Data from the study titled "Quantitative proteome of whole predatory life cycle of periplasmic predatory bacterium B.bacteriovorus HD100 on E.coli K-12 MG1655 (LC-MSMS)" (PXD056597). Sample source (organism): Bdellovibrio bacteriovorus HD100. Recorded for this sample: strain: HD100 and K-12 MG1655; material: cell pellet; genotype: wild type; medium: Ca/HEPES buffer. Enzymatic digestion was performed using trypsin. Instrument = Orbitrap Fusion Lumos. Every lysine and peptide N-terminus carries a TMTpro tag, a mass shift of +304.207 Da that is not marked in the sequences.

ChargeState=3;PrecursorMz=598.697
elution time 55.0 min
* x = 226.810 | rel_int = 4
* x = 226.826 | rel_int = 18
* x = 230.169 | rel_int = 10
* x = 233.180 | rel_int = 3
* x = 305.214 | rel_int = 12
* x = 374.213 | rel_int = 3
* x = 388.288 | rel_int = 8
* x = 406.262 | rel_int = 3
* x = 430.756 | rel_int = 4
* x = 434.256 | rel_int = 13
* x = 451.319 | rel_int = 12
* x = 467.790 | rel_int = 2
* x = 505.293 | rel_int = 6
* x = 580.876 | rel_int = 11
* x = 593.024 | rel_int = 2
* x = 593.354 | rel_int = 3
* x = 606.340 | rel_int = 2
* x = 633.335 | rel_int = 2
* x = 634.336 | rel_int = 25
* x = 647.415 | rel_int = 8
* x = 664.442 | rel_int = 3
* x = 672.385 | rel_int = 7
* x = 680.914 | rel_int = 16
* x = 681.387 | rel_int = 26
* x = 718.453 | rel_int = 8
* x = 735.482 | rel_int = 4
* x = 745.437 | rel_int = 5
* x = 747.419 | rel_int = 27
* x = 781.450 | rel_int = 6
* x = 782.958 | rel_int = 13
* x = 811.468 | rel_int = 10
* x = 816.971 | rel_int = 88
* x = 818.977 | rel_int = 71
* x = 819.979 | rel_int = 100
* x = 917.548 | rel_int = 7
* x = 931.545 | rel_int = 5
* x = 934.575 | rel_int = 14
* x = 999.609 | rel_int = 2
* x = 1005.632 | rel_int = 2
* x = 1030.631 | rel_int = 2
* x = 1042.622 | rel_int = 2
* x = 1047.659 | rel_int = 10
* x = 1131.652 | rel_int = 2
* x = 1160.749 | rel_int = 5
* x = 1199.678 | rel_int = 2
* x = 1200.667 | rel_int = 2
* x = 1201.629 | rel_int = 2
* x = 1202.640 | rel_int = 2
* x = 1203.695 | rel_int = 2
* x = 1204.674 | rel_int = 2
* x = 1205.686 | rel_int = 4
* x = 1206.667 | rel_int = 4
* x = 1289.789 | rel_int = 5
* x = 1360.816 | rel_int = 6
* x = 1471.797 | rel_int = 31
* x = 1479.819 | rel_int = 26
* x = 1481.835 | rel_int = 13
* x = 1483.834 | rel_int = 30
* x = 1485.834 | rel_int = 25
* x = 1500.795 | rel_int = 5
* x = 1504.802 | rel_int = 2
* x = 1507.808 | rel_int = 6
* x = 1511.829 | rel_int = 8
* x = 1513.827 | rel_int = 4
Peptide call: EAEIIAQAGRK [confident]
PTMs: only the fixed ones; Theoretical neutral mass: 1793.0656 Da; Matched intensity: 29%; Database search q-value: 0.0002; Protein: Protein translocase subunit SecA (secA, Q6MR29); Organism: Bdellovibrio bacteriovorus; Observed mass: 1793.069 Da; Residues the ladder does not order: G9-R10
Fragment matches:
* x = 226.810 | rel_int = 4 | ion = none
* x = 226.826 | rel_int = 18 | ion = none
* x = 230.169 | rel_int = 10 | ion = none
* x = 233.180 | rel_int = 3 | ion = none
* x = 305.214 | rel_int = 12 | ion = intact tag
* x = 374.213 | rel_int = 3 | ion = none
* x = 388.288 | rel_int = 8 | ion = none
* x = 406.262 | rel_int = 3 | ion = a1+
* x = 430.756 | rel_int = 4 | ion = none
* x = 434.256 | rel_int = 13 | ion = b1+
* x = 451.319 | rel_int = 12 | ion = y1+
* x = 467.790 | rel_int = 2 | ion = y6++
* x = 505.293 | rel_int = 6 | ion = b2+
* x = 580.876 | rel_int = 11 | ion = y8++
* x = 593.024 | rel_int = 2 | ion = precursor-NH3+++
* x = 593.354 | rel_int = 3 | ion = precursor-NH3+++ iso1
* x = 606.340 | rel_int = 2 | ion = a3+
* x = 633.335 | rel_int = 2 | ion = none
* x = 634.336 | rel_int = 25 | ion = b3+
* x = 647.415 | rel_int = 8 | ion = y3-NH3+
* x = 664.442 | rel_int = 3 | ion = y3+
* x = 672.385 | rel_int = 7 | ion = b10++
* x = 680.914 | rel_int = 16 | ion = y10++
* x = 681.387 | rel_int = 26 | ion = none
* x = 718.453 | rel_int = 8 | ion = y4-NH3+
* x = 735.482 | rel_int = 4 | ion = y4+
* x = 745.437 | rel_int = 5 | ion = none
* x = 747.419 | rel_int = 27 | ion = b4+
* x = 781.450 | rel_int = 6 | ion = none
* x = 782.958 | rel_int = 13 | ion = none
* x = 811.468 | rel_int = 10 | ion = none
* x = 816.971 | rel_int = 88 | ion = none
* x = 818.977 | rel_int = 71 | ion = none
* x = 819.979 | rel_int = 100 | ion = none
* x = 917.548 | rel_int = 7 | ion = y6-NH3+
* x = 931.545 | rel_int = 5 | ion = b6+
* x = 934.575 | rel_int = 14 | ion = y6+
* x = 999.609 | rel_int = 2 | ion = none
* x = 1005.632 | rel_int = 2 | ion = none
* x = 1030.631 | rel_int = 2 | ion = y7-NH3+
* x = 1042.622 | rel_int = 2 | ion = none
* x = 1047.659 | rel_int = 10 | ion = y7+
* x = 1131.652 | rel_int = 2 | ion = none
* x = 1160.749 | rel_int = 5 | ion = y8+
* x = 1199.678 | rel_int = 2 | ion = none
* x = 1200.667 | rel_int = 2 | ion = none
* x = 1201.629 | rel_int = 2 | ion = none
* x = 1202.640 | rel_int = 2 | ion = none
* x = 1203.695 | rel_int = 2 | ion = none
* x = 1204.674 | rel_int = 2 | ion = none
* x = 1205.686 | rel_int = 4 | ion = none
* x = 1206.667 | rel_int = 4 | ion = none
* x = 1289.789 | rel_int = 5 | ion = y9+
* x = 1360.816 | rel_int = 6 | ion = y10+
* x = 1471.797 | rel_int = 31 | ion = none
* x = 1479.819 | rel_int = 26 | ion = none
* x = 1481.835 | rel_int = 13 | ion = none
* x = 1483.834 | rel_int = 30 | ion = none
* x = 1485.834 | rel_int = 25 | ion = none
* x = 1500.795 | rel_int = 5 | ion = none
* x = 1504.802 | rel_int = 2 | ion = none
* x = 1507.808 | rel_int = 6 | ion = none
* x = 1511.829 | rel_int = 8 | ion = none
* x = 1513.827 | rel_int = 4 | ion = none